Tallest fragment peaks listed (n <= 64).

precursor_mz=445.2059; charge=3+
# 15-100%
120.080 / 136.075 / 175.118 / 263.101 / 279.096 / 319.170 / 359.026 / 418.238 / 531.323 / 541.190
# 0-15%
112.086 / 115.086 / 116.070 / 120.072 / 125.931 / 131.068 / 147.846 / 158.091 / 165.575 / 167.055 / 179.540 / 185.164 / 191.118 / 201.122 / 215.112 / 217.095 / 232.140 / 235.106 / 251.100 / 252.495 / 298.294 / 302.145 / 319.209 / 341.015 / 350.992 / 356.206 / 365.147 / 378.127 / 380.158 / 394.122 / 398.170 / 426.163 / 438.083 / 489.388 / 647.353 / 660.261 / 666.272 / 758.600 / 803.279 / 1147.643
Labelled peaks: y1 at 175.118, y2 at 232.140, y3 at 319.170, y4 at 418.238, y5 at 531.323, b2 at 263.101, b3 at 426.163, b4 at 541.190, b6 at 803.279, y1-NH3 at 158.091, y2-NH3 at 215.112, y3-NH3 at 302.145, a2 at 235.106, a3 at 398.170, int. DY-CO at 251.100, int. DY at 279.096, int. DFD at 378.127, int. DYD at 394.122, Imm-R-NH3 at 112.086, Imm-F at 120.080, Imm-Y at 136.075
Peptide: FDYDFDLVSGR, probability 0.99
Chemical formula: C61H84N14O20; Matched intensity: 81%; Bond coverage: 8 of 10; Protein match: HPr family phosphocarrier protein (GXM18_20570, A0ABX6JC16); Species: Blautia producta

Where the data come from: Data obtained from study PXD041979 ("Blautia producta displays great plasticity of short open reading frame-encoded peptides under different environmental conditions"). This one is from Blautia producta ATCC 27340 = DSM 2950. These conditions combined YCFA or BHI medium, different pH values and supplements (yeast extract, short-chain fatty acids or LPS). Full proteomes and low-molecular-weight fractions (after acidic or basic depletion of large proteins) were analysed by bottom-up proteomics, and two conditions were also analysed by top-down proteomics. Experimental condition: strain: DSM 2950; genome: CP039126; material: cells; time: exponential phase; medium: YCFA; extract: low-molecular-weight fraction, basic depletion (ACN/TEAB). Peptides were generated by digestion with trypsin. Fragmented by HCD.